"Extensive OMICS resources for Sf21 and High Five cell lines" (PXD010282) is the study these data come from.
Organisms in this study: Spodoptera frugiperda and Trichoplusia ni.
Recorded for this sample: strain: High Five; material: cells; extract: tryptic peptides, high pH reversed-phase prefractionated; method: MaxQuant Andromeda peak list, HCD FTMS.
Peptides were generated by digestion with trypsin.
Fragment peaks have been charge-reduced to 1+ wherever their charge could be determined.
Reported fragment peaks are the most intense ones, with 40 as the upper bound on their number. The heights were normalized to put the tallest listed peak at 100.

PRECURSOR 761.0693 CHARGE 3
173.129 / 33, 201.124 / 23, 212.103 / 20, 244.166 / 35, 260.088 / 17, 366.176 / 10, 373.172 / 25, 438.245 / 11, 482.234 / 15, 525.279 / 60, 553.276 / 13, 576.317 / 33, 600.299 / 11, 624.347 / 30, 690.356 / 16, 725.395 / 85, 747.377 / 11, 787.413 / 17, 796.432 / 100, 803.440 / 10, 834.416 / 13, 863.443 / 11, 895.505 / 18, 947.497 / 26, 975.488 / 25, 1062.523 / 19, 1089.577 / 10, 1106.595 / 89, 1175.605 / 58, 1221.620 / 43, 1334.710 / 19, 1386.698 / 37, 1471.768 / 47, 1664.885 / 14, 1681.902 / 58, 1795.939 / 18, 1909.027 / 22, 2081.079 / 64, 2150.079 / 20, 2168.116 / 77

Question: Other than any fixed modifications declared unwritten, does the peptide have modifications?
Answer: None.

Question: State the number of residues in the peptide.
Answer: The peptide has 22 residues.

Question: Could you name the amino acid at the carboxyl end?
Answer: K = lysine.

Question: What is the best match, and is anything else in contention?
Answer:
1. LSGDLNPLHIDPNVATVSGHPK 0.99

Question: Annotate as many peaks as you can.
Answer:
173.13,a2
201.12,b2
212.10,NP internal
244.17,y2
260.09,SGD internal
366.18,HID internal
373.17,b4
438.25,y4
525.28,y5
576.32,PLHID internal
600.30,b6
624.35,y6
725.40,y7
796.43,y8
895.51,y9
947.50,b9
1089.58,y11-NH3
1106.60,y11
1175.61,b11
1221.62,y12
1334.71,y13
1386.70,b13
1471.77,y14
1664.89,y16-NH3
1681.90,y16
1795.94,y17
1909.03,y18
2081.08,y20
2168.12,y21

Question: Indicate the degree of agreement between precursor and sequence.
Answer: The error is -0.1 ppm, given a calculated m/z of 761.0694.

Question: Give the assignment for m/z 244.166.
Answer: The ion y2 gives the peak at m/z 244.166; it corresponds to the last 2 residues (PK), charge 1+.